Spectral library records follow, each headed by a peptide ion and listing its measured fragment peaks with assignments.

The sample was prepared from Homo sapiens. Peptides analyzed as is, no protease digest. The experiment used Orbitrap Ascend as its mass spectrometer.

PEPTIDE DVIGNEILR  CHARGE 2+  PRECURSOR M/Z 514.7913
120.081 147
129.102 104
133.032 212
141.066 59
150.058 354
159.077 67
173.092 63
175.119 47 y1
187.072 57
187.108 585 a2
187.144 42
201.087 36
215.103 116 b2
233.150 38
281.099 80
288.203 34 y2
371.167 40
401.288 46 y3
481.252 43
546.187 35
617.221 65
634.247 37
644.374 146 y5
684.365 36 y6-NH3
701.395 999 y6
713.253 47
731.265 148
748.291 69
787.495 55
795.384 35
814.479 903 y7
844.298 55
862.306 105
869.583 86
879.566 39
880.356 51
897.579 53
900.586 37
1011.646 55
1028.675 414
Estimated probability: 0.99

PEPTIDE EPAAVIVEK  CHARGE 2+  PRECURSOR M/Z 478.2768
120.081 558
129.102 179 y1-H2O
130.086 73 y1-NH3
147.113 93 y1
173.092 145
175.072 135
181.097 219
183.113 109
201.087 109
201.124 246
207.113 94
209.092 357 b2-H2O
252.134 182
258.145 189 y2-H2O
276.155 224 y2
280.130 116 b3-H2O
323.171 172
332.124 95
351.166 328 b4-H2O
375.224 347 y3
416.254 124
422.238 105
450.236 137 b5-H2O
462.268 81
488.308 639 y4
513.314 88
515.331 81
519.289 495
530.295 75
586.367 131
587.376 673 y5
588.313 75
606.321 999
658.414 352 y6
671.371 137
728.391 98
729.453 605 y7
743.407 75
753.392 348
826.501 105 y8
Estimated probability: 0.99

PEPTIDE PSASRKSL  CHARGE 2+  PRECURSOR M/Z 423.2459
129.102 51
157.097 82 a2
167.082 17 b2-H2O
169.097 16
185.092 51 b2
214.119 12
219.134 17 y2
234.145 26
238.119 18 b3-H2O
259.165 10
331.204 12 y6 2+
347.229 25 y3
399.235 18
402.210 12 internal SASR
414.731 16 p-NH3 2+
446.298 16
512.319 12
530.304 22
548.314 24
590.364 78 y5
617.337 11
627.361 59 b6
631.415 78
635.347 52
661.400 324 y6
710.419 12
713.395 14
714.396 56 b7
728.429 48
730.421 73 y7-H2O
731.412 32 y7-NH3
732.401 192
745.459 140
748.432 999 y7
756.425 26
758.416 87
827.472 82
845.482 839 p
1117.516 20
Estimated probability: 0.99

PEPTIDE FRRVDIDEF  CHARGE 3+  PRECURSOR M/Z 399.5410
111.044 64
120.081 617 imm. F
133.086 134
136.076 27
137.060 22
155.070 48
162.091 35
166.086 173 y1
177.112 37
195.123 55
199.096 35
207.113 526
230.643 23 b3 2+
231.113 19
235.108 92
239.149 39
243.122 38
253.118 89
283.175 22
287.150 47 b2-NH3
327.201 28
331.175 20
365.160 21
372.532 30
383.171 19
451.253 20
484.259 43
576.374 23
602.389 57
657.346 154 b5-NH3
674.373 601 b5
804.484 40
830.500 110
856.472 21
885.467 39 b7-NH3
902.484 999 b7
1003.531 159 a8
1013.521 26 b8-H2O
1031.529 131 b8
1114.578 204
Estimated probability: 0.98